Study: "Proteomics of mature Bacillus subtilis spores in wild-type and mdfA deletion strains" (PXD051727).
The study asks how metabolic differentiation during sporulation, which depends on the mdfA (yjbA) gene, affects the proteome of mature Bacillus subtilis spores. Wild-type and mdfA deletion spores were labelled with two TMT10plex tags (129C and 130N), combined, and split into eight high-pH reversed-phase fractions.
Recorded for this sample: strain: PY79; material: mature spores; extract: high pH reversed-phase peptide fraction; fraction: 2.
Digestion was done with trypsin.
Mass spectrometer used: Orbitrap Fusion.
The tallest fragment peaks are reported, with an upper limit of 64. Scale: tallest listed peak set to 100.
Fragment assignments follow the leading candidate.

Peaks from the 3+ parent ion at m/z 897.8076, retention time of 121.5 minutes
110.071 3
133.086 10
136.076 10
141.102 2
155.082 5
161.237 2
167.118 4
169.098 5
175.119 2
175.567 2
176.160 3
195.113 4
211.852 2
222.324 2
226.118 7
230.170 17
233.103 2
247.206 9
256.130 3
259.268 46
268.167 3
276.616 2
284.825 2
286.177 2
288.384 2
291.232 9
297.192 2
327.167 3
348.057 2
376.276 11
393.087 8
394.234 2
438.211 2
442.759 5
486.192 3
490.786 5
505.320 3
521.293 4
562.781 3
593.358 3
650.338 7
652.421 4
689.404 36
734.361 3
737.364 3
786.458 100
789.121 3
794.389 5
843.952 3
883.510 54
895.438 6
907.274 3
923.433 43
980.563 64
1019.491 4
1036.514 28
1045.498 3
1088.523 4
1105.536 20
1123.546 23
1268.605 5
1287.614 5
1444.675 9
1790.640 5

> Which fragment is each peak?
376.28 [y1], 505.32 [y2], 689.40 [y4], 786.46 [y5], 883.51 [y6], 980.56 [y7], 490.79 [y7++], 521.29 [b2], 650.34 [b3], 737.36 [b4], 794.39 [b5], 923.43 [b6], 1036.51 [b7], 1123.55 [b8], 1444.68 [b11], 1019.49 [b7-NH3], 1105.54 [b8-H2O], 1268.61 [b9-H2O], 895.44 [a6], 141.10 [int. PA-CO], 155.08 [int. GP], 167.12 [int. PP-CO], 169.10 [int. PA], 195.11 [int. PP], 226.12 [int. GPA], 256.13 [int. TGP], 268.17 [int. PAV], 327.17 [int. TGPA], 136.08 [imm Y], 230.17 [whole tag]

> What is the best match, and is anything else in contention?
1. [+229.1629]-YQESGELSYTGPAVPPPPSEK[+229.1629] (0.90)